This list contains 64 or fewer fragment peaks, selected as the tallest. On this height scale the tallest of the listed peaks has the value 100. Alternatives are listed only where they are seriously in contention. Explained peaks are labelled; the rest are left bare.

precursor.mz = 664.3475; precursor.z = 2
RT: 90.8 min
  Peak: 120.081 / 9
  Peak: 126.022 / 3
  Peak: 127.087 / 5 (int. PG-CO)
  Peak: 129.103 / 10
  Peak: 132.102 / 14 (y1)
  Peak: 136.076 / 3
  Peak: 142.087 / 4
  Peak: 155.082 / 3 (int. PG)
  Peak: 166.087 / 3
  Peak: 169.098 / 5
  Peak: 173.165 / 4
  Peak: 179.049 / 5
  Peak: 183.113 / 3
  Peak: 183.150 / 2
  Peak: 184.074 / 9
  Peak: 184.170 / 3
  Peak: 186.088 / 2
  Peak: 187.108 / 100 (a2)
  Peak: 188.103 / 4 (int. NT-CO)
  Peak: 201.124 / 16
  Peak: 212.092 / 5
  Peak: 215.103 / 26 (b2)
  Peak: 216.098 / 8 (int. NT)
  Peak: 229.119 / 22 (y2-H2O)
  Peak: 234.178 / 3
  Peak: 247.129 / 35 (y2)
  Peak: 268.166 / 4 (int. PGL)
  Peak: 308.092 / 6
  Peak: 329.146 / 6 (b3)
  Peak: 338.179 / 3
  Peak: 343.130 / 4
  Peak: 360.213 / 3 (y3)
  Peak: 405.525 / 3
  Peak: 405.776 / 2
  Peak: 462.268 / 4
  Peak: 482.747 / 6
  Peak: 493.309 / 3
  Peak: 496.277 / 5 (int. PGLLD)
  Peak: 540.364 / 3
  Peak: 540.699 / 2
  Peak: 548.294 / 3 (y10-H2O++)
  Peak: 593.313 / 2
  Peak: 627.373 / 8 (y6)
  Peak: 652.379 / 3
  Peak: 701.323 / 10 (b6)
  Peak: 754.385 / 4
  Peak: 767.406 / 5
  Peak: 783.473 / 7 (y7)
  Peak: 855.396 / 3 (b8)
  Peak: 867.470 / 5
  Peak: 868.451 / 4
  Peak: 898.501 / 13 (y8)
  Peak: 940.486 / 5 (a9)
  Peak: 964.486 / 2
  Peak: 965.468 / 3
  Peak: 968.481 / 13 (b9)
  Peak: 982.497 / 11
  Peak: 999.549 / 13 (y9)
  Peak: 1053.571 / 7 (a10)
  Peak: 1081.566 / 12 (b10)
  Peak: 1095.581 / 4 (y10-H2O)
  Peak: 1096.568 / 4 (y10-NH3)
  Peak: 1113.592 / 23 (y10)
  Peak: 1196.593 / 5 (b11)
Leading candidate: DVNTDRPGLLDL
ID confidence: confident
Mods: none | Chemical formula: C56H94N16O21 | Monoisotopic mass: 1326.6779 Da | Mass error: +1.9 ppm | Explained intensity: 69% | Bond coverage: 9 of 11 | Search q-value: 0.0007 | Taxon: Mus musculus | Precursor neutral mass: 1326.680 Da | Residues whose order the peaks leave open: D1-V2, P7-G8

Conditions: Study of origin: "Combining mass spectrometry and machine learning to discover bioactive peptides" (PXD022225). The sample material stems from Mus musculus. The analysis was done without digesting the sample with a protease. Fragmentation used: HCD.